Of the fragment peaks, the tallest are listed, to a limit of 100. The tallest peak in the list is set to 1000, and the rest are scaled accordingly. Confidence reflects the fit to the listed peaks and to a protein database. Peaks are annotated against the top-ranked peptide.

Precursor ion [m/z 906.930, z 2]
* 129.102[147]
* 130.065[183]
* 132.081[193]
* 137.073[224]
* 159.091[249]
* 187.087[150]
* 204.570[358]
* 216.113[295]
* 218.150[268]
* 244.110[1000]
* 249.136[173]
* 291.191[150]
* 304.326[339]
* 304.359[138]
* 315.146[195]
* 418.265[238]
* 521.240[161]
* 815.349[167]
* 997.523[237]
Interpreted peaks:
129.102	y1-H2O
159.091	immonium W
216.113	a2
218.150	y2
244.110	b2
315.146	b3
418.265	y4
997.523	y9
Suggested sequence: GWAENEEMTSFLTVAK
P(correct): 0.90
Calculated mass: 1811.8400 Da
Cleavages seen: 5 of 15
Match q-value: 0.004
From protein: Cytosol aminopeptidase (1281173, Q7PYI2)
Position in protein: 252-267
Protein's organism: Anopheles gambiae
Order not shown by the fragments: G1-W2, E4-E7, M8-L12, T13-V14, A15-K16

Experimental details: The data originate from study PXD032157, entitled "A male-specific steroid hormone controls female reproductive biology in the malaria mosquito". The sample analysed here came from Anopheles gambiae str. PEST. Experimental condition: material: female atrium (lower reproductive tract); treatment: mated to unlabelled male; time: 24 hours post-mating; extract: pellet (insoluble fraction). The enzyme used for digestion was trypsin. Data were collected with HCD fragmentation on Q Exactive HF.